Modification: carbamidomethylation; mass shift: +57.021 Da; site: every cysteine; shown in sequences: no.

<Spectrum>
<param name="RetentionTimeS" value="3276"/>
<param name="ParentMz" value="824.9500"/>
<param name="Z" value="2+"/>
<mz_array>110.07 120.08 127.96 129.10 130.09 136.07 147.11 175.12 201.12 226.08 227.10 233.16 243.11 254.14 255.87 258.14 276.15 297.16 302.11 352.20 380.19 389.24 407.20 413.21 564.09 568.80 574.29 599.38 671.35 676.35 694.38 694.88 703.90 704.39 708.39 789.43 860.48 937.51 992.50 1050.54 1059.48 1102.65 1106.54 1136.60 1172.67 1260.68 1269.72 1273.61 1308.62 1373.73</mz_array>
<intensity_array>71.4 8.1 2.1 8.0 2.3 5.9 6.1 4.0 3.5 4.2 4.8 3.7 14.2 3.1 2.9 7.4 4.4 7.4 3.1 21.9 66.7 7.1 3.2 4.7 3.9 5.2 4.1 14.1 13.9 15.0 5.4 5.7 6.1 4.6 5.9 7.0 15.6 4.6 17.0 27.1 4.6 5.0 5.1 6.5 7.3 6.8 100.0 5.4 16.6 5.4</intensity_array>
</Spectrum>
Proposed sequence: (+42.01)-SLHPAQIFNPLLEK
Certainty: strong
Mods: acetylation on the N-terminus
Monoisotopic mass: 1647.8984 Da
Share of listed intensity explained: 74%
Bond coverage: 10 of 13
Observed mass: 1647.885 Da
Residues the ladder does not order: S1-L2, A5-Q6, F8-N9
Matched peaks: 110.07 [Imm-H], 120.08 [Imm-F], 129.10 [y1-18], 130.09 [y1-17], 147.11 [y1], 258.14 [y2-18], 276.15 [y2], 297.16 [int PAQ], 352.20 [a3], 380.19 [b3], 389.24 [y3], 574.29 [b10(2+)], 599.38 [y5], 671.35 [int PAQIFN], 676.35 [b6], 694.88 [y12-18(2+)], 703.90 [y12(2+)], 789.43 [b7], 860.48 [y7], 1050.54 [b9], 1172.67 [y10], 1260.68 [b11], 1269.72 [y11]

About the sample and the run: Source species: Homo sapiens. Digestion was done with trypsin. The experiment used HCD for fragmentation.